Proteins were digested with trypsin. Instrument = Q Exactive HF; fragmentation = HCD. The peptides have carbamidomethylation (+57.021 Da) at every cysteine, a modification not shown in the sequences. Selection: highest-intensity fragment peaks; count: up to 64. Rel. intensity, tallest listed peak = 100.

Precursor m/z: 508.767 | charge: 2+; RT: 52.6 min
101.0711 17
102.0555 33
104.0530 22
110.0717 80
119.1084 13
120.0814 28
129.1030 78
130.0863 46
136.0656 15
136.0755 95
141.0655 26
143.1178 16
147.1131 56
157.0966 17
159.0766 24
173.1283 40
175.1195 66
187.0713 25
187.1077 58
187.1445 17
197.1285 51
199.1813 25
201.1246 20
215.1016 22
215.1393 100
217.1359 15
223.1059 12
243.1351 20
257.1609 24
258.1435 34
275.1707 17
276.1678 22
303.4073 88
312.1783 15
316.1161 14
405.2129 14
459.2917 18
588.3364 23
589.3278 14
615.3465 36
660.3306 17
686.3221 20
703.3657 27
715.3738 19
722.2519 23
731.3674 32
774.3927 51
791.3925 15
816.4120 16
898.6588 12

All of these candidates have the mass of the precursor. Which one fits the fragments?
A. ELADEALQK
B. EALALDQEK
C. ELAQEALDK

The answer is A.

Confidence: 99%
Interpreted peaks:
  147.1131 y1 +K
  275.1707 y2 +Q
  459.2917 y4 +AL
  588.3364 y5 +E
  703.3657 y6 +D
  774.3927 y7 +A
  243.1351 b2 +EL
  129.1030 y1-H2O
  130.0863 y1-NH3
  257.1609 y2-H2O
  258.1435 y2-NH3
  102.0555 a1
  215.1393 a2
  316.1161 int(ADE)
  101.0711 imm(Q)